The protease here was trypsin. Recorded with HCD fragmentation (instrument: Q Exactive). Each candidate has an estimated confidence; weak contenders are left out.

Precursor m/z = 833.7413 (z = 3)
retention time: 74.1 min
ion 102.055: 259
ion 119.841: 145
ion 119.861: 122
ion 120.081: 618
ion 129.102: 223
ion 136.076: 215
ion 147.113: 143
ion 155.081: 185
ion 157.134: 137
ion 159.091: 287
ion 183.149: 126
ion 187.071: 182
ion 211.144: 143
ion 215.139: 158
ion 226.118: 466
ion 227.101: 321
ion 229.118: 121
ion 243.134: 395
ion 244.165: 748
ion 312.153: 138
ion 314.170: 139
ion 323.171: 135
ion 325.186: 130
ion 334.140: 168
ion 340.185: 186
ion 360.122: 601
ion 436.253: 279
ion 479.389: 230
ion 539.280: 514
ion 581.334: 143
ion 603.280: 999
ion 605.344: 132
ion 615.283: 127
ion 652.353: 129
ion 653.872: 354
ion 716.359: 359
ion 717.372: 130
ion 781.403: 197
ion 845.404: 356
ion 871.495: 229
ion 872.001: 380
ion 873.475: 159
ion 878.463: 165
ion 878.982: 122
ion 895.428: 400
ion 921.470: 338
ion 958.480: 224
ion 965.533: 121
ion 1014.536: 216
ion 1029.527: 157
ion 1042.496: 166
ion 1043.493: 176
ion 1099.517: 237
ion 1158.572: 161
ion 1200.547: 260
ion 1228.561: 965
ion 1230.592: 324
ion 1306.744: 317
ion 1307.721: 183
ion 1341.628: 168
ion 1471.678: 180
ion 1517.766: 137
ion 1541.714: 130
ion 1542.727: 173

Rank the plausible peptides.
  IREYFGEFGEIEAIELPM[Oxidation]DPK (almost certain, 99%)

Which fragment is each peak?
| m/z | ion |
|---|---|
| 147.113 | y(1) |
| 244.165 | y(2) |
| 603.280 | y(5) |
| 716.359 | y(6) |
| 845.404 | y(7) |
| 958.480 | y(8) |
| 1029.527 | y(9) |
| 1158.572 | y(10) |
| 895.428 | b(7) |
| 1042.496 | b(8) |
| 1099.517 | b(9) |
| 1228.561 | b(10) |
| 1341.628 | b(11) |
| 1541.714 | b(13) |
| 129.102 | y(1)-H2O |
| 539.280 | y(5)-CH4SO |
| 781.403 | y(7)-CH4SO |
| 965.533 | y(9)-CH4SO |
| 314.170 | internal IEA |
| 334.140 | internal FGE |
| 340.185 | internal ELP |
| 360.122 | internal PM[Oxidation]D |
| 102.055 | E immonium |
| 120.081 | F immonium |
| 136.076 | Y immonium |
| 1043.493 | b(8) iso1 |
| 1542.727 | b(13) iso1 |

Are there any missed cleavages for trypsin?
It contains 1, located after R2.

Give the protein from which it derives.
Heterogeneous nuclear ribonucleoprotein A/B (HNRNPAB, Q99729), residues 170 to 190.